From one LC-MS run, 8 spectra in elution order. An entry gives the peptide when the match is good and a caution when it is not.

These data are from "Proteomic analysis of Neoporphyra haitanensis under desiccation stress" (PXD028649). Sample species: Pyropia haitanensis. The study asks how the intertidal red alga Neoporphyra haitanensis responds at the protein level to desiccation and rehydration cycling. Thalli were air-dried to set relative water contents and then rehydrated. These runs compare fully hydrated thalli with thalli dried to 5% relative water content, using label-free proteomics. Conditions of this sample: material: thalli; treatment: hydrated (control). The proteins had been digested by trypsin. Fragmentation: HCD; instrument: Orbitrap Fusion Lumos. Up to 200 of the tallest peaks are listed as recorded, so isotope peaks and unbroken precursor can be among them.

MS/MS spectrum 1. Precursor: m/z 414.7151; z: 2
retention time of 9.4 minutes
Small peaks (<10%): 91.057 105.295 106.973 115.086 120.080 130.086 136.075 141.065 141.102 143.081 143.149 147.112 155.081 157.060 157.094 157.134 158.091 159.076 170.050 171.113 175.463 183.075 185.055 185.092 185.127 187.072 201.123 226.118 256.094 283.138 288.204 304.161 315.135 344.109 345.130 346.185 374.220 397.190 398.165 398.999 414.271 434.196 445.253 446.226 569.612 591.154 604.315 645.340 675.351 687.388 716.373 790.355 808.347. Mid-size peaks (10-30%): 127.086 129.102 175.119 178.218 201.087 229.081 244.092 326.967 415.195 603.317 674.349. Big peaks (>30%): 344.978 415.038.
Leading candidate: GPAGEELR (confidence 60%)
Measured neutral mass: 827.416 Da
What each peak is: 175.119 [y1], 288.204 [y2], 603.317 [y5], 674.349 [y6], 155.081 [b2], 226.118 [b3], 283.138 [b4], 158.091 [y1-17], 127.086 [a2], 604.315 [y5+i], 675.351 [y6+i]

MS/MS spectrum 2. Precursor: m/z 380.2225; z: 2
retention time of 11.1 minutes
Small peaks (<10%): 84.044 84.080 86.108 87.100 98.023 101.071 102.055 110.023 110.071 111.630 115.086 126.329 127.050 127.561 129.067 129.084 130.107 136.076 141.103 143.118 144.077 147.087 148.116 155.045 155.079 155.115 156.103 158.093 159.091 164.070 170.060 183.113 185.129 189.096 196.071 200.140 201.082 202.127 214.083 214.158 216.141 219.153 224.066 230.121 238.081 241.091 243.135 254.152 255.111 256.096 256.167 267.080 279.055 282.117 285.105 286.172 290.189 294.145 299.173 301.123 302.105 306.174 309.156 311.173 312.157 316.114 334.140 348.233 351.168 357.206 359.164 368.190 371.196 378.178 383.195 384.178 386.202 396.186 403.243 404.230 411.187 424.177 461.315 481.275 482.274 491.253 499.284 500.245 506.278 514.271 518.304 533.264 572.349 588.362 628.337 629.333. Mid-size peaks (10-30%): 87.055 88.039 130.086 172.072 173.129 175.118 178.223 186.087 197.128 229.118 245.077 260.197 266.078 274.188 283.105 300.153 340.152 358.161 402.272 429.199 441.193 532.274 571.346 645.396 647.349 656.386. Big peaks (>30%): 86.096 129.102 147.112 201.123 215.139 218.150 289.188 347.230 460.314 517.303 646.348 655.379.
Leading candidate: NGQISIK (confidence 95%)
Chemical formula: C32H58N10O11
Cleavages seen: 6 of 6
Measured neutral mass: 758.430 Da
Order not fixed by the main ion series: none
What each peak is: 147.112 [y1], 260.197 [y2], 347.230 [y3], 460.314 [y4], 588.362 [y5], 645.396 [y6], 172.072 [b2], 500.245 [b5], 129.102 [y1-18], 130.086 [y1-17], 571.346 [y5-17], 286.172 [y5-17^2], 155.045 [b2-17], 282.117 [b3-18], 283.105 [b3-17], 396.186 [b4-17], 87.055 [a1], 144.077 [a2], 299.173 [internal-GQI], 386.202 [internal-GQIS], 84.044 [imm Q-17], 84.080 [imm K-17], 86.096 [imm L/I], 101.071 [imm Q], 87.100 [imm L/I+i], 130.107 [y1-18+i], 148.116 [y1+i], 348.233 [y3+i], 461.315 [y4+i], 572.349 [y5-17+i]

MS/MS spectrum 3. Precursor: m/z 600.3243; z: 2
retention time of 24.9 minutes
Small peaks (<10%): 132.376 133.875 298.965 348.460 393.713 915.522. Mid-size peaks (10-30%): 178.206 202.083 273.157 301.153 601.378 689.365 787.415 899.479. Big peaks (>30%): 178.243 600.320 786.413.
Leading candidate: SGGVLPAAVDSAR (confidence 90%)
Chemical formula: C50H86N16O18
Cleavages seen: 4 of 12
Measured neutral mass: 1198.634 Da
Order not fixed by the main ion series: S1-G3, A7-R13
What each peak is: 689.365 [y7], 786.413 [y8], 393.713 [y8^2], 899.479 [y9], 202.083 [b3], 301.153 [b4], 273.157 [a4], 787.415 [y8+i]

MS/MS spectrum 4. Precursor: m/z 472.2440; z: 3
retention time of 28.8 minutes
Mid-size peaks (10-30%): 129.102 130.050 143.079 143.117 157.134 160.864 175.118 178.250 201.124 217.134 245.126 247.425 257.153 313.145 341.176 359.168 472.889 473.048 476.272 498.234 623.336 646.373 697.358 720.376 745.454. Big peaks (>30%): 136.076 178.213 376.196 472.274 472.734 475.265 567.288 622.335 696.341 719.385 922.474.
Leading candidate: KQFYEPFVNSR (confidence 98%)
Chemical formula: C66H95N17O18
Cleavages seen: 6 of 10
Measured neutral mass: 1413.710 Da
Order not fixed by the main ion series: K1-Y4, N9-S10
What each peak is: 175.118 [y1], 376.196 [y3], 475.265 [y4], 622.335 [y5], 719.385 [y6], 567.288 [b4], 696.341 [b5], 245.126 [y2-17], 359.168 [y3-17], 136.076 [imm Y], 476.272 [y4+i], 623.336 [y5+i]

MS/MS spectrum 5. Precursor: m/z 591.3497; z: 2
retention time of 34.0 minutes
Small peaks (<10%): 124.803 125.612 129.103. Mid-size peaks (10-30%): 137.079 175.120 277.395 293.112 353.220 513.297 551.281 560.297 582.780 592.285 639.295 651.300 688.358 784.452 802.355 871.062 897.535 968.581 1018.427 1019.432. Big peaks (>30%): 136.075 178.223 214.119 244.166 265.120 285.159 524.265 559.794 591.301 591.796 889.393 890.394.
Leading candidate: VNALENVVVPK (confidence 90%)
Chemical formula: C53H92N14O16
Cleavages seen: 4 of 10
Measured neutral mass: 1180.685 Da
Order not fixed by the main ion series: V1-N2, E5-V9, P10-K11
What each peak is: 244.166 [y2], 784.452 [y7], 897.535 [y8], 968.581 [y9], 214.119 [b2], 285.159 [b3], 129.103 [y1-18]

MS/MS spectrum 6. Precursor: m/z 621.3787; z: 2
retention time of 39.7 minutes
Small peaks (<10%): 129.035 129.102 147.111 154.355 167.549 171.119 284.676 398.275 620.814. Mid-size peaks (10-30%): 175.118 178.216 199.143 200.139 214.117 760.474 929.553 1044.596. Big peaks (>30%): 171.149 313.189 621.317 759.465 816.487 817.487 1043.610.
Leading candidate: VVNIGPTSITLK (confidence 90%)
Chemical formula: C56H100N14O17
Cleavages seen: 5 of 11
Measured neutral mass: 1240.743 Da
Order not fixed by the main ion series: P6-L11
What each peak is: 147.111 [y1], 759.465 [y7], 816.487 [y8], 929.553 [y9], 1043.610 [y10], 199.143 [b2], 313.189 [b3], 129.102 [y1-18], 171.149 [a2], 214.117 [internal-VN], 760.474 [y7+i], 817.487 [y8+i]

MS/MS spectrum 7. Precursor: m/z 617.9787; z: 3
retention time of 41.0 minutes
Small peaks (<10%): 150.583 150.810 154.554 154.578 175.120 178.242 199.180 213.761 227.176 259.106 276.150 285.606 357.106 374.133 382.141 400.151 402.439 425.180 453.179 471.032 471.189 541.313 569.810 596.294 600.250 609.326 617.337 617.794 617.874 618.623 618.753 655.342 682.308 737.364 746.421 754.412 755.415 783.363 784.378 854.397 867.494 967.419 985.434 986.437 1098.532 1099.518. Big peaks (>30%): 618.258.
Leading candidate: IIENANVIMATYQDEK (confidence 90%)
Chemical formula: C80H130N20O28S
Cleavages seen: 7 of 15
Measured neutral mass: 1850.914 Da
Order not fixed by the main ion series: E3-N6, Y12-K16
What each peak is: 682.308 [y5], 783.363 [y6], 854.397 [y7], 985.434 [y8], 1098.532 [y9], 227.176 [b2], 655.342 [b6], 754.412 [b7], 867.494 [b8], 967.419 [y8-18], 199.180 [a2], 755.415 [b7+i], 986.437 [y8+i]

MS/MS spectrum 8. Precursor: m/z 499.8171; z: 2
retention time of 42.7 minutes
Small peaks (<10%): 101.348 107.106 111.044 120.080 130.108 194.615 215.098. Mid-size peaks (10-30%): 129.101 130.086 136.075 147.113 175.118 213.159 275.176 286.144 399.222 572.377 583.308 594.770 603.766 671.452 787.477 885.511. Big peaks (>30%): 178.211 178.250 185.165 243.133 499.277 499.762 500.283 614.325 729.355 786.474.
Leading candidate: LVDVALLAGK (confidence 90%)
Chemical formula: C46H83N11O13
Cleavages seen: 5 of 9
Measured neutral mass: 997.620 Da
Order not fixed by the main ion series: L1-V2, A5-L7, A8-G9
What each peak is: 147.113 [y1], 275.176 [y3], 572.377 [y6], 671.452 [y7], 786.474 [y8], 213.159 [b2], 129.101 [y1-18], 130.086 [y1-17], 185.165 [a2], 399.222 [internal-DVAL], 787.477 [y8+i]